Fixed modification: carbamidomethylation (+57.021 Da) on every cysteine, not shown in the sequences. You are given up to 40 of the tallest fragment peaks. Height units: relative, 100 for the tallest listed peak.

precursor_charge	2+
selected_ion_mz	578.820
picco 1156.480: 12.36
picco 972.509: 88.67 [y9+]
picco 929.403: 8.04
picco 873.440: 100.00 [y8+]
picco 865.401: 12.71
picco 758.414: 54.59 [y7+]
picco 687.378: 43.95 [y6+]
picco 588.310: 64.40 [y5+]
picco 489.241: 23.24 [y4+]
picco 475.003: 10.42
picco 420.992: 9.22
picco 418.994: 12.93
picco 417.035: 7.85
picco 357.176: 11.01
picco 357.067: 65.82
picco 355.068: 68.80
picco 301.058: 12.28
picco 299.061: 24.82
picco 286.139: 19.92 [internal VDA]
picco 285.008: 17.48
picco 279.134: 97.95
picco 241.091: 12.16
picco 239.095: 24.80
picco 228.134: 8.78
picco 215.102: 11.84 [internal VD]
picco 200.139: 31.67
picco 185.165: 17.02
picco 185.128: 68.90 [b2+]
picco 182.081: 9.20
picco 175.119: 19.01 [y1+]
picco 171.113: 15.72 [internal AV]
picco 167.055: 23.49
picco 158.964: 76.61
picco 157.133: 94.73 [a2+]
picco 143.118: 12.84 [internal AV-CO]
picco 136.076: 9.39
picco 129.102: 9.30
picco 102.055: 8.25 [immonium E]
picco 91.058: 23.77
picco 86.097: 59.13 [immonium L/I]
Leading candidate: AIVDAVVNAER
ID confidence: 0.99
PTMs: none
Calculated mass: 1155.6248 Da
Explained intensity: 53%
Bonds covered: 7 of 10
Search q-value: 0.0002
Protein: Exosortase/archaeosortase family protein (NCAV_0569, A0A2K5AQ47)
Stretches of unproven order: A1-I2, N8-E10

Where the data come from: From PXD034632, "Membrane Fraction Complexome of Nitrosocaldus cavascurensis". This one is from Candidatus Nitrosocaldus cavascurensis. The study investigates the subunit composition of the archaeal ammonia monooxygenase (AMO) complex using blue-native PAGE complexome profiling of membrane protein complexes. This dataset covers the thermophilic ammonia-oxidizing archaeon Nitrosocaldus cavascurensis, grown as a bioreactor batch culture; selected gel bands from one membrane preparation were analysed by mass spectrometry. Experimental condition: material: cell membrane fraction; medium: freshwater medium with 1 mM ammonium chloride and 1 mM pyruvate; setting: bioreactor batch culture at 68 °C, pH 7.0; extract: n-dodecyl-beta-D-maltoside solubilized membrane proteins, blue-native PAGE gel bands. enzyme=trypsin. The spectra were recorded on Q Exactive HF. Charge deconvolution was applied to those fragments whose charge was readable.